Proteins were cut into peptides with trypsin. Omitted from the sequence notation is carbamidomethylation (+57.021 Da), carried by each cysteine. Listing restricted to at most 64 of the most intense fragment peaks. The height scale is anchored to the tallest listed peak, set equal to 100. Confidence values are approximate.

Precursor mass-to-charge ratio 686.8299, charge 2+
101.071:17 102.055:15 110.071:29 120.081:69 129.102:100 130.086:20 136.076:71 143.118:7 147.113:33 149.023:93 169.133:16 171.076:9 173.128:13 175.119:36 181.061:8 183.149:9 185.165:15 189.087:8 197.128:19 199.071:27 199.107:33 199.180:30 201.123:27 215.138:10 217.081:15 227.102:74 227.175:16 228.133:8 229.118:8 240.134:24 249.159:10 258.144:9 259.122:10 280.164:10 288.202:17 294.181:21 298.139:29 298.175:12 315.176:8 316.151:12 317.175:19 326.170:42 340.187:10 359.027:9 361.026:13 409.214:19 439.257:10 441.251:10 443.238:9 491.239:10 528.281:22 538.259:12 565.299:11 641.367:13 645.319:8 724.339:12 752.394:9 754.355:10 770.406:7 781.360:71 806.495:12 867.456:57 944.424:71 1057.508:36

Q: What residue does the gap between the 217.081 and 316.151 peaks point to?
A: For a gap of 99.070, the match is valine (V), with residue mass 99.068.

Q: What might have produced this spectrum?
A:
* ESVLYGWEFSR 99%

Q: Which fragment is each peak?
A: 175.119 = y1, 409.214 = y3, 538.259 = y4, 724.339 = y5, 781.360 = y6, 944.424 = y7, 1057.508 = y8, 217.081 = b2, 316.151 = b3, 199.071 = b2-H2O, 298.139 = b3-H2O, 102.055 = a1, 189.087 = a2, 120.081 = imm F, 136.076 = imm Y